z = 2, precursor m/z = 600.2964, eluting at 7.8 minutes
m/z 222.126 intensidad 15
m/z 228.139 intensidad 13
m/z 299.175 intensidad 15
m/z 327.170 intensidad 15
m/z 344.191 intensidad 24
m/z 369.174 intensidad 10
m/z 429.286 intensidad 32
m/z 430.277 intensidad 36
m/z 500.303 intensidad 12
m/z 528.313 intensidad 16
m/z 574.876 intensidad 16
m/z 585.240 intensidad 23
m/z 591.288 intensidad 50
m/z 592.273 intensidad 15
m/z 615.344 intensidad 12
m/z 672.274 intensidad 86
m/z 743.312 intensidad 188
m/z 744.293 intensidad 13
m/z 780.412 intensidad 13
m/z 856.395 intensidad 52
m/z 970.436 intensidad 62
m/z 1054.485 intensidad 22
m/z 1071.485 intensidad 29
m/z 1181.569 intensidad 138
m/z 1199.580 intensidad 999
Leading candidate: KTNIASYSC(cam)R
Confidence: 0.99
Modifications: carbamidomethylation on C9
Theoretical neutral mass: 1198.5765 Da
Error: +1.5 ppm
Matched intensity: 81%
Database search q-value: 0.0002
Precursor neutral mass: 1198.578 Da
Matched peaks:
mz,ion
344.191,b3
528.313,b5
585.240,y4
591.288,precursor-H2O++
615.344,b6
672.274,y5
743.312,y6
856.395,y7
970.436,y8
1071.485,y9
1199.580,precursor

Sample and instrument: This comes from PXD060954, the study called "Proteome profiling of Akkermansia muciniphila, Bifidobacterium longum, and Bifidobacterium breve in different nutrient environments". The material is from Akkermansia muciniphila ATCC BAA-835. The sample: strain: ATCC BAA-835; treatment: monoculture; medium: BHI base medium; material: cell pellet; time: 24 h. Proteolytic enzyme: trypsin. Instrument | timsTOF Pro.